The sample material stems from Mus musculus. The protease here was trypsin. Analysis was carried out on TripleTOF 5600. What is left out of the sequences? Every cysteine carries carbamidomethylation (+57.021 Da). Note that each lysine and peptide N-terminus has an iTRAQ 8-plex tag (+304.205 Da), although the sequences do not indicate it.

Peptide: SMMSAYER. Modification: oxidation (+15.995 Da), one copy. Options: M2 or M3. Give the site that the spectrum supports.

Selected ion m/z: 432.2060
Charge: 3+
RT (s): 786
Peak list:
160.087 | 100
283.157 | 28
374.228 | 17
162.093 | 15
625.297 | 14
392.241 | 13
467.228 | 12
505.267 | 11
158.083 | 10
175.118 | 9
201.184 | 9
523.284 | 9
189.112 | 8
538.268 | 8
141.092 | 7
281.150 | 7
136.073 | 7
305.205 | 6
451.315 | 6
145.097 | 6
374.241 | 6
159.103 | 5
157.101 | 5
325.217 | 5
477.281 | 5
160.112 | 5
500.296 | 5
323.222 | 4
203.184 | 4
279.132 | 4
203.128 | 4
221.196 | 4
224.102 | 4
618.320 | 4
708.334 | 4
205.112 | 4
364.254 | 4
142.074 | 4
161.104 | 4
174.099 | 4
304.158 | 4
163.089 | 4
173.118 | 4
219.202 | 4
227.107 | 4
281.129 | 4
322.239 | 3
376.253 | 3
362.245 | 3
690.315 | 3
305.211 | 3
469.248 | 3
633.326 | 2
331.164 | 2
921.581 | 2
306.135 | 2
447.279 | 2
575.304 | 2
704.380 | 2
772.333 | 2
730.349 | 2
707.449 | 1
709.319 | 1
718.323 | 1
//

Looking at b2 at 523.284 and y6 at 772.333, the match is with M3, not with M2. M3 is the modified position, so the peptide reads SMM[Oxidation]SAYER.

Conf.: almost certain
Fragment assignments: y1 175.118 | y2 304.158 | y3 467.228 | y4 538.268 | y5 625.297 | y6 772.333 | b1 392.241 | b2 523.284 | y6-CH4SO 708.334 | b2-H2O 505.267 | a1 364.254 | imm(Y) 136.073 | tag ion 305.211